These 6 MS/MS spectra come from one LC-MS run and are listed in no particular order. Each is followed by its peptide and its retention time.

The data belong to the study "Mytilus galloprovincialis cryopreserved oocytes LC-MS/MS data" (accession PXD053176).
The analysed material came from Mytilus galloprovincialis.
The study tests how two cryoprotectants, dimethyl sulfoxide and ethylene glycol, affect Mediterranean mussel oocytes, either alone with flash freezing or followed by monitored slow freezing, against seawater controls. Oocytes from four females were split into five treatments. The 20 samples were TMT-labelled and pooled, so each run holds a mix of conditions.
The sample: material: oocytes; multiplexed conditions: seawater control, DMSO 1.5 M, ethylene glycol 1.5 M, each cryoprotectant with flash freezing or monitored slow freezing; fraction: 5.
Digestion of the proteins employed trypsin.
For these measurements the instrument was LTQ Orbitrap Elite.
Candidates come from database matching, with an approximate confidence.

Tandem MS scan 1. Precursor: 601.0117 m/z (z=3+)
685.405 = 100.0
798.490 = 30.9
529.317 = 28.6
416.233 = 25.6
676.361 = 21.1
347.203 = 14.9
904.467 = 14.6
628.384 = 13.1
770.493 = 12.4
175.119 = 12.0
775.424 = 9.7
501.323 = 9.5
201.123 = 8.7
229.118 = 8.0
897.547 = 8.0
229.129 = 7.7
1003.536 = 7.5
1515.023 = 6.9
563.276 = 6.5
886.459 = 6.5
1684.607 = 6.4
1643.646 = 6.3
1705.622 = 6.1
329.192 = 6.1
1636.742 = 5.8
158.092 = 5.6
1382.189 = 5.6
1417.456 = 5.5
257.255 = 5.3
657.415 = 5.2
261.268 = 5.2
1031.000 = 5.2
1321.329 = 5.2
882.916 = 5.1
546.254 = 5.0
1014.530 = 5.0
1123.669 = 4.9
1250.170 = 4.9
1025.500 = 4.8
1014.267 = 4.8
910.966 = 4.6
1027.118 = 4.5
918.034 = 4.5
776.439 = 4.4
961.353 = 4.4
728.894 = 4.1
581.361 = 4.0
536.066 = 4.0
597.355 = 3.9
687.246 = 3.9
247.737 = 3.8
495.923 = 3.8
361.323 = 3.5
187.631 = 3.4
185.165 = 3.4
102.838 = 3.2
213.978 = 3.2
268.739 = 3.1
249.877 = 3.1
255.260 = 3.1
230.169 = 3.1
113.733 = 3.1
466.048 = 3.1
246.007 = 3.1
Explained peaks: 175.12 (y1), 347.20 (y3), 563.28 (y5), 676.36 (y6), 775.42 (y7), 904.47 (y8), 1003.54 (y9), 416.23 (b2), 529.32 (b3), 628.38 (b4), 685.41 (b5), 798.49 (b6), 897.55 (b7), 158.09 (y1-NH3), 229.13 (y2-NH3), 329.19 (y3-H2O), 546.25 (y5-NH3), 886.46 (y8-H2O), 501.32 (a3), 657.42 (a5), 770.49 (a6), 201.12 (internal-VE-CO), 229.12 (internal-VE), 230.17 (whole tag)
Likeliest peptide: [+229.1629]-GELVGIVEVLTDTAR, 0.99
Elution time: 194.3 minutes

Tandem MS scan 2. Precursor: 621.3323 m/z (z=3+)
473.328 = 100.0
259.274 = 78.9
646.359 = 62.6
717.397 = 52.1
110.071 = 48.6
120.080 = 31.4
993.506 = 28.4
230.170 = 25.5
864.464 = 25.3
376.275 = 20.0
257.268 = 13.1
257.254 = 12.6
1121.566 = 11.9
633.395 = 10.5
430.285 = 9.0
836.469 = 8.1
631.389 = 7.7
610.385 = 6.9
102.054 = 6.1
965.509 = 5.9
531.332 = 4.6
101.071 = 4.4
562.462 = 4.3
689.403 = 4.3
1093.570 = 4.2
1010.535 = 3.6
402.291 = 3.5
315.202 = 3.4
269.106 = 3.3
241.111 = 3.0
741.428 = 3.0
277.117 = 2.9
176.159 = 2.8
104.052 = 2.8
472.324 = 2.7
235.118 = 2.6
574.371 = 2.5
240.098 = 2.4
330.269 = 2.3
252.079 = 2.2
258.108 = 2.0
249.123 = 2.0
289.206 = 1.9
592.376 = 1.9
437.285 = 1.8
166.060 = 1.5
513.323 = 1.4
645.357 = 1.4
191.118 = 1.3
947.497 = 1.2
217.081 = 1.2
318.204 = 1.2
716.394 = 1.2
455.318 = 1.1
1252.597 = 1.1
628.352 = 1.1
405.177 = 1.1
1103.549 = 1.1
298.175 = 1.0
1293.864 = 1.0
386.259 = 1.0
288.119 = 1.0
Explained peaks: 376.28 (y1), 473.33 (y2), 610.39 (y3), 741.43 (y4), 430.29 (b2), 531.33 (b3), 646.36 (b4), 717.40 (b5), 864.46 (b6), 993.51 (b7), 1121.57 (b8), 1252.60 (b9), 455.32 (y2-H2O), 592.38 (y3-H2O), 513.32 (b3-H2O), 628.35 (b4-H2O), 1103.55 (b8-H2O), 289.21 (a1), 402.29 (a2), 689.40 (a5), 836.47 (a6), 965.51 (a7), 1093.57 (a8), 217.08 (internal-TD), 235.12 (internal-HP), 240.10 (internal-EQ-H2O), 241.11 (internal-MH-CO), 249.12 (internal-FE-CO), 258.11 (internal-EQ), 269.11 (internal-MH), 277.12 (internal-FE), 288.12 (internal-TDA), 405.18 (internal-FEQ), 101.07 (imm Q), 102.05 (imm E), 104.05 (imm M), 110.07 (imm H), 120.08 (imm F), 230.17 (whole tag)
Likeliest peptide: [+229.1629]-SITDAFEQMHPK[+229.1629], 0.99
Elution time: 118.0 minutes

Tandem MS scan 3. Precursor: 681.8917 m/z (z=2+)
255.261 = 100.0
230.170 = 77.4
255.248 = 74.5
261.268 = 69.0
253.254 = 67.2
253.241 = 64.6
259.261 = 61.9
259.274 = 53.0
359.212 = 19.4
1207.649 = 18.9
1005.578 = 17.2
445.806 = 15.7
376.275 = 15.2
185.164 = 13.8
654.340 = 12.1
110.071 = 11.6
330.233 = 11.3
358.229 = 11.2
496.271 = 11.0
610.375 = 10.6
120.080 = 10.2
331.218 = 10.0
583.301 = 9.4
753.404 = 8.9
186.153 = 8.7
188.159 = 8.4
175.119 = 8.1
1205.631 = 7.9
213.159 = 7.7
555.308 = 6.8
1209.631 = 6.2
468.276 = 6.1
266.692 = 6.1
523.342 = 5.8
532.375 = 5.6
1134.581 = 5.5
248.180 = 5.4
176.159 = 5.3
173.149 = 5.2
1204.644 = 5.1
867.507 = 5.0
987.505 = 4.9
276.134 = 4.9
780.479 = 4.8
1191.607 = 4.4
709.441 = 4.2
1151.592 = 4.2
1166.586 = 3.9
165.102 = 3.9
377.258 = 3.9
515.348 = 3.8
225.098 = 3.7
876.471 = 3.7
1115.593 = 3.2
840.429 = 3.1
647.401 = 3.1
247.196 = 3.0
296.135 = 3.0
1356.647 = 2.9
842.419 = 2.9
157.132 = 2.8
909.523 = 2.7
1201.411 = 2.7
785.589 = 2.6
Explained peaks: 376.28 (y1), 523.34 (y2), 610.38 (y3), 709.44 (y4), 780.48 (y5), 867.51 (y6), 359.21 (b1), 496.27 (b2), 583.30 (b3), 654.34 (b4), 753.40 (b5), 840.43 (b6), 987.51 (b7), 331.22 (a1), 468.28 (a2), 555.31 (a3), 110.07 (imm H), 120.08 (imm F), 230.17 (whole tag)
Likeliest peptide: [+229.1629]-EHSAVSFK[+229.1629], 0.99
Elution time: 73.5 minutes

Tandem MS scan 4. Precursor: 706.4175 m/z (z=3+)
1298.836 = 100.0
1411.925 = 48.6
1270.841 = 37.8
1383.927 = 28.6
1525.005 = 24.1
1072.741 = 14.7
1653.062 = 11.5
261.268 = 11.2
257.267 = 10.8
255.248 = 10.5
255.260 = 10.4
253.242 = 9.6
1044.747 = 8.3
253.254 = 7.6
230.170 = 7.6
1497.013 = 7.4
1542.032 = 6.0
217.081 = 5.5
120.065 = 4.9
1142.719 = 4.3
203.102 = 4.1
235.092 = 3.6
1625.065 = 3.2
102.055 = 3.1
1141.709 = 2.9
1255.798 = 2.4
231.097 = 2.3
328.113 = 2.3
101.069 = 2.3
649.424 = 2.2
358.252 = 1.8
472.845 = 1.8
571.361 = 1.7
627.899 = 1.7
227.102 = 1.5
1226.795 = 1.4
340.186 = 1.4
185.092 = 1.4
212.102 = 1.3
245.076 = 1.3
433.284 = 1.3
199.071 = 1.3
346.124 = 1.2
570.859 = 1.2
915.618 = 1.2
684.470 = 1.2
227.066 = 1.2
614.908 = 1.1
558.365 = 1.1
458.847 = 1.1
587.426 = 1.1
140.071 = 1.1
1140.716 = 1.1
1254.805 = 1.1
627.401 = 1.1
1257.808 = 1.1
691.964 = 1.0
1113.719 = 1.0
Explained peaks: 120.07 (y1), 235.09 (y2), 587.43 (b1), 472.85 (b2 2+), 1072.74 (b3), 1298.84 (b5), 1411.93 (b6), 1525.01 (b7), 1653.06 (b8), 102.06 (y1-H2O), 217.08 (y2-H2O), 346.12 (y3-H2O), 1044.75 (a3), 1270.84 (a5), 1383.93 (a6), 1497.01 (a7), 1625.07 (a8), 203.10 (internal-TE-CO), 227.07 (internal-ED-H2O), 227.10 (internal-PE), 231.10 (internal-TE), 245.08 (internal-ED), 340.19 (internal-PEL), 101.07 (imm Q), 230.17 (whole tag)
Likeliest peptide: [+229.1629]-K[+229.1629]K[+229.1629]QPELLQTEDT, 0.99
Elution time: 89.4 minutes

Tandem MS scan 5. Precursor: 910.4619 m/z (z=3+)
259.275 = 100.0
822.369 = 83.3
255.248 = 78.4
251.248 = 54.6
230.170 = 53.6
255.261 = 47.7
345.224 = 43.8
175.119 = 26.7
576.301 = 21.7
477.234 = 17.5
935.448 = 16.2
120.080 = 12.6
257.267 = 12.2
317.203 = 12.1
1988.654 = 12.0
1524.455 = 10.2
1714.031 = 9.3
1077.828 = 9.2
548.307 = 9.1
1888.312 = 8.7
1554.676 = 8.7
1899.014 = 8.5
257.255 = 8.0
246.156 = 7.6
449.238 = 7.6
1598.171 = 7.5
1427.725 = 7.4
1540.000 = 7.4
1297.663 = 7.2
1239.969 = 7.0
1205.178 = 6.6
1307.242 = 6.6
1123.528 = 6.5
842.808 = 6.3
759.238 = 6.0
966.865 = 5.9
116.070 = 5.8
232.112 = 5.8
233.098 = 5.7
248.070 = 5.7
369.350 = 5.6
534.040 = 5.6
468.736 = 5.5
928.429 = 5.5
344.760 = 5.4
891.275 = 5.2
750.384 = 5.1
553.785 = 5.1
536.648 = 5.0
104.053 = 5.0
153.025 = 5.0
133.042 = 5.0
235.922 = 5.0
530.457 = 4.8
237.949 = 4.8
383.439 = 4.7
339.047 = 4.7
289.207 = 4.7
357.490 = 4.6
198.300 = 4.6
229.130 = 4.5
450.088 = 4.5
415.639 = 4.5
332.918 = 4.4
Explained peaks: 175.12 (y1), 246.16 (y2), 345.22 (y3), 317.20 (b1), 477.23 (b2), 576.30 (b3), 822.37 (b5), 935.45 (b6), 229.13 (y2-NH3), 289.21 (a1), 449.24 (a2), 548.31 (a3), 104.05 (imm M), 120.08 (imm F), 133.04 (imm C(cam)), 230.17 (whole tag)
Likeliest peptide: [+229.1629]-SC[+57.0215]VMDILDDFEQMK[+229.1629]VDVAR, 0.99
Elution time: 202.7 minutes

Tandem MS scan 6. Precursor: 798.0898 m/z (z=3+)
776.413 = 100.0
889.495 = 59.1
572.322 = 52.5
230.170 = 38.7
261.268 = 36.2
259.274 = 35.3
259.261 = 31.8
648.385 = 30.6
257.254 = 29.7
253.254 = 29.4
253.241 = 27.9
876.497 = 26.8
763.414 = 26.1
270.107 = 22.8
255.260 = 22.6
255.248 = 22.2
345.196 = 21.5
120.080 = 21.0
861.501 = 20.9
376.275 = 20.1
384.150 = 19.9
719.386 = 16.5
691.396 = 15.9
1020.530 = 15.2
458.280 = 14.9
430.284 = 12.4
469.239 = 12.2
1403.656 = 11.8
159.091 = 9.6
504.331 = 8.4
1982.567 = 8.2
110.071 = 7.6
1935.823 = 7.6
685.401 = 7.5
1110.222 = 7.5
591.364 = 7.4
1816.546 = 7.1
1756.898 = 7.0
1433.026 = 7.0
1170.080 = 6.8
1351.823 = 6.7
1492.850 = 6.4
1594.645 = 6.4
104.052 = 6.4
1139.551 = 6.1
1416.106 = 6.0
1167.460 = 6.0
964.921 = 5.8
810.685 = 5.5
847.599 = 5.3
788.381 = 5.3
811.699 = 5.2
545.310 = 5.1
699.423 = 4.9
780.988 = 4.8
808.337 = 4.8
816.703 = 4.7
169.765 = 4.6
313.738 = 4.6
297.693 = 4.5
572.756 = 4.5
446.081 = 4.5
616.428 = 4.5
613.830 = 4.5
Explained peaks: 376.28 (y1), 504.33 (y2), 591.36 (y3), 648.39 (y4), 763.41 (y5), 876.50 (y6), 345.20 (b1), 458.28 (b2), 572.32 (b3), 719.39 (b4), 776.41 (b5), 889.50 (b6), 1020.53 (b7), 430.28 (a2), 691.40 (a4), 861.50 (a6), 270.11 (internal-PGD), 384.15 (internal-PGDGG), 104.05 (imm M), 120.08 (imm F), 230.17 (whole tag)
Likeliest peptide: [+229.1629]-DINFGIMPGDGGILDGSQK[+229.1629], 0.99
Elution time: 167.9 minutes